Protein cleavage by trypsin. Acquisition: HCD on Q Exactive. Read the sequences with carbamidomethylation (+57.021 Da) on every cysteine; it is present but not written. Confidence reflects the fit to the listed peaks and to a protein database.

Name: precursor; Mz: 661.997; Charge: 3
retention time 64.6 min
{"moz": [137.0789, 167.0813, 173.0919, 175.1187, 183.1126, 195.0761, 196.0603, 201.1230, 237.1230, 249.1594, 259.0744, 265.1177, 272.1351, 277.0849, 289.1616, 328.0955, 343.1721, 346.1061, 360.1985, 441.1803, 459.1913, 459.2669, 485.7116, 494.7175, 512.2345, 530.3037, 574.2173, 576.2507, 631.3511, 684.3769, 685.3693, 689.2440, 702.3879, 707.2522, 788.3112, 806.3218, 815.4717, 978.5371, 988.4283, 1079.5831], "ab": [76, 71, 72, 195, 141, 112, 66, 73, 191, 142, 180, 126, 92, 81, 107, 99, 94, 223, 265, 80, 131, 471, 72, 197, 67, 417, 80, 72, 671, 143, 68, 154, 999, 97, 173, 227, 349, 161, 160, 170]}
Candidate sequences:
1. EM[+15.9949]SLDDVVTYIATAVANR (prob. 0.99)
Mods: oxidation on M2
Theoretical neutral mass: 1982.9619 Da
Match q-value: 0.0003
Neutral mass: 1982.969 Da
Peak identities: internal-AT 173.0919 | y1 175.1187 | internal-SL-H2O 183.1126 | internal-SL 201.1230 | internal-TY-CO 237.1230 | b2-H2O 259.0744 | internal-TY 265.1177 | y2-NH3 272.1351 | b2 277.0849 | y2 289.1616 | y3-NH3 343.1721 | b3-H2O 346.1061 | y3 360.1985 | b4-H2O 459.1913 | y4 459.2669 | y5 530.3037 | b5-H2O 574.2173 | y6 631.3511 | y7-H2O 684.3769 | b6-H2O 689.2440 | y7 702.3879 | b6 707.2522 | b7-H2O 788.3112 | b7 806.3218 | y8 815.4717 | y9 978.5371 | b9-H2O 988.4283 | y10 1079.5831